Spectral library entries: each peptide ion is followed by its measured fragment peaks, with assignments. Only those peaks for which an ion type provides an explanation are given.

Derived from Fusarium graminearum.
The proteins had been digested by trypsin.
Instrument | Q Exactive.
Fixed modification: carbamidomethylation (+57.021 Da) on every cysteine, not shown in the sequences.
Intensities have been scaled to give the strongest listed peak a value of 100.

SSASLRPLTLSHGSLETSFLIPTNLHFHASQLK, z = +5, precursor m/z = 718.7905
(260.196 | 5) "y2"
(261.159 | 5) "int FL"
(295.141 | 5) "int PTN-H2O"
(313.150 | 8) "int PTN"
(464.916 | 18) "y12^3+"
(546.327 | 5) "y5"
(597.826 | 8) "y10^2+"
(648.347 | 13) "y11^2+"
(654.355 | 5) "b13^2+"
(654.860 | 7) "b13^2+ isotope"
(683.380 | 14) "y6"
(687.872 | 8) "y12-H2O^2+"
(688.372 | 9) "y12-NH3^2+"
(688.867 | 10) "b14-H2O^2+"
(696.874 | 100) "y12^2+"
(710.367 | 11) "int PTNLHF"
(745.906 | 5) "b15-NH3^2+"
(753.414 | 27) "y13^2+"
(809.950 | 9) "y14^2+"
(818.937 | 28) "b16^2+"
(819.445 | 33) "b16^2+ isotope"
(830.459 | 14) "y7"
(860.452 | 22) "b17-H2O^2+"
(869.466 | 14) "b17^2+"
(903.973 | 44) "b18-H2O^2+"
(912.988 | 19) "b18^2+"
(967.517 | 14) "y8"
(968.511 | 15) "y17-H2O^2+"
(977.505 | 46) "b19-H2O^2+"
(986.516 | 21) "b19^2+"
(1043.054 | 26) "b20^2+"
(1080.593 | 5) "y9"
(1113.611 | 7) "b11"
(1133.595 | 16) "y20-NH3^2+"
(1392.731 | 6) "y12"
Estimated confidence: high, 99%

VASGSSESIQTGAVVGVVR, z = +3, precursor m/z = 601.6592
(143.118 | 34) "a2"
(145.061 | 4) "int SG"
(159.077 | 11) "int AS"
(171.113 | 30) "b2"
(171.150 | 6) "int VV-CO"
(175.120 | 23) "y1"
(199.072 | 7) "int SE-H2O"
(199.144 | 7) "int VV"
(212.103 | 6) "int QT-H2O"
(217.083 | 8) "int SE"
(230.114 | 12) "int QT"
(232.093 | 5) "int SGS"
(242.150 | 5) "int IQ"
(257.162 | 10) "y2-NH3"
(274.188 | 7) "y2"
(286.104 | 7) "int SSE-H2O"
(297.156 | 4) "b4-H2O"
(304.115 | 5) "int SSE"
(329.182 | 6) "int SIQ"
(356.230 | 4) "y3-NH3"
(373.257 | 6) "y3"
(413.252 | 9) "y4-NH3"
(430.278 | 88) "y4"
(471.219 | 6) "b6-H2O"
(484.290 | 7) "y10-H2O^2+"
(529.347 | 100) "y5"
(618.270 | 4) "b7"
(628.415 | 48) "y6"
(687.295 | 30) "b8-H2O"
(699.453 | 28) "y7"
(705.310 | 9) "b8"
(756.475 | 88) "y8"
(800.379 | 10) "b9-H2O"
(818.388 | 5) "b9"
(857.522 | 86) "y9"
(946.447 | 5) "b10"
(967.574 | 23) "y10-H2O"
(985.578 | 21) "y10"
(1086.509 | 4) "b12-H2O"
(1098.670 | 6) "y11"
(1167.693 | 10) "y12-H2O"
(1168.664 | 6) "y12-NH3"
(1175.560 | 6) "b13"
Estimated confidence: high, 99%

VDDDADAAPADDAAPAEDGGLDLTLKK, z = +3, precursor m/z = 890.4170
(187.072 | 7) "int DA"
(187.107 | 6) "a2"
(203.067 | 2) "int DD-CO"
(215.103 | 9) "b2"
(231.062 | 9) "int DD"
(240.134 | 3) "int AAP"
(258.109 | 7) "int ADA"
(275.209 | 5) "y2"
(284.124 | 25) "int PAD"
(298.141 | 4) "int PAE"
(302.099 | 15) "int DDA"
(329.145 | 4) "int ADAA"
(330.129 | 7) "b3"
(346.089 | 13) "int DDD"
(355.162 | 7) "int DAAP"
(373.136 | 11) "int DADA"
(388.293 | 5) "y3"
(399.154 | 35) "int PADD"
(413.165 | 4) "int PAED"
(417.126 | 17) "int DDDA"
(427.147 | 3) "b4-H2O"
(445.158 | 6) "b4"
(489.340 | 6) "y4"
(516.194 | 4) "b5"
(541.228 | 32) "int PADDAA"
(602.426 | 11) "y5"
(613.215 | 4) "b6-H2O"
(631.224 | 7) "b6"
(678.874 | 23) "y13^2+"
(684.253 | 3) "b7-H2O"
(702.262 | 6) "b7"
(714.393 | 4) "y14^2+"
(717.454 | 5) "y6"
(773.296 | 10) "b8"
(807.425 | 3) "y16^2+"
(887.553 | 3) "y8"
(939.980 | 4) "y19-H2O^2+"
(944.581 | 17) "y9"
(948.983 | 35) "y19^2+"
(984.503 | 8) "y20^2+"
(985.002 | 11) "y20^2+ isotope"
(1020.022 | 3) "y21^2+"
(1059.608 | 11) "y10"
(1077.531 | 2) "y22^2+"
(1170.643 | 3) "y11-H2O"
(1171.436 | 3) "b12"
(1188.653 | 9) "y11"
(1259.686 | 10) "y12"
(1338.733 | 7) "y13-H2O"
(1356.742 | 100) "y13"
(1427.778 | 16) "y14"
(1498.817 | 8) "y15"
(1613.846 | 3) "y16"
(1614.846 | 4) "y16 isotope"
(1728.885 | 3) "y17"
(1896.954 | 4) "y19"
Estimated confidence: high, 99%